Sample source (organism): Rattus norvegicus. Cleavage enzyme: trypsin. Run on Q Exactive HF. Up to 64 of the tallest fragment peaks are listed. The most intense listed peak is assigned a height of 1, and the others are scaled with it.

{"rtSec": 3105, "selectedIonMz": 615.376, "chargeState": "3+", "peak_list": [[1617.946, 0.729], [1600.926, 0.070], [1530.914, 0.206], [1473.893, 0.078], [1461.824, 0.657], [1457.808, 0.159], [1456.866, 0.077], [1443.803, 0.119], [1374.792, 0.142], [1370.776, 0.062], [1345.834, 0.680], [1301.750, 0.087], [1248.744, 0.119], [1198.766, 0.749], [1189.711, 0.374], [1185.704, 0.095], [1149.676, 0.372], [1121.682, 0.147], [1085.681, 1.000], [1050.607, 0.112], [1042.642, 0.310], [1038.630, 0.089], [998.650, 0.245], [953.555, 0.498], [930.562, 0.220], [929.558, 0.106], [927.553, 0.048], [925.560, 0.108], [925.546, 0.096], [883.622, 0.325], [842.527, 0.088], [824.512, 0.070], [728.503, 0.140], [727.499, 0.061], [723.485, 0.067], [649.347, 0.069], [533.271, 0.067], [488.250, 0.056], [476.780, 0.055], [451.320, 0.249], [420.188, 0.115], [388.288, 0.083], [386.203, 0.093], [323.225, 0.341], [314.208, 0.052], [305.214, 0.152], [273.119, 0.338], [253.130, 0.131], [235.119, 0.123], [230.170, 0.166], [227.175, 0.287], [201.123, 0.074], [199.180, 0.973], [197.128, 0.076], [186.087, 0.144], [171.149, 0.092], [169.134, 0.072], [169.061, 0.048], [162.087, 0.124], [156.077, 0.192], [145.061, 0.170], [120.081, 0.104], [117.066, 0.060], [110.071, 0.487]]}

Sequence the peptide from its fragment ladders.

Precursor m/z 615.376 at 3+ works out to 1843.106 Da neutral mass.

y ions: C-terminus first, starting mass water plus a proton (19.018):
y1 451.320: +432.302 = K(+304.21)
y2 883.622: +432.302 = K(+304.21)
y3 998.650: +115.028 = D
y4 1085.681: +87.031 = S
y5 1198.766: +113.085 = L/I
y6 1345.834: +147.068 = F
y7 1473.893: +128.059 = Q
y8 1530.914: +57.021 = G
y9 1617.946: +87.032 = S
Step from the final y ion to the whole peptide (MH+): 226.17 = tentatively L/I + L/I

b ladder as read from the N-terminus, with a proton (1.007) as the base:
b2 227.175: +226.168 = tentatively L/I + L/I
b3 314.208: +87.033 = S

From these steps alone: [gap 226.168]SGQFLSDK(+304.21)K(+304.21). I and L are not distinguished.

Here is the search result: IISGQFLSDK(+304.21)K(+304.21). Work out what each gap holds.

226.168: II, 226.168 by calculation
Calculated mass 1843.106 Da; observed 1843.106 Da.

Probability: 0.99
What each peak is:
m/z 451.320: y1
m/z 883.622: y2
m/z 998.650: y3
m/z 1085.681: y4
m/z 1198.766: y5
m/z 1345.834: y6
m/z 1473.893: y7
m/z 1530.914: y8
m/z 1617.946: y9
m/z 227.175: b2
m/z 314.208: b3
m/z 1456.866: y7-NH3
m/z 1600.926: y9-NH3
m/z 199.180: a2
m/z 117.066: internal SG-CO
m/z 145.061: internal SG
m/z 186.087: internal GQ
m/z 201.123: internal IS
m/z 273.119: internal SGQ
m/z 386.203: internal ISGQ
m/z 420.188: internal SGQF
m/z 120.081: F immonium
m/z 305.214: tag ion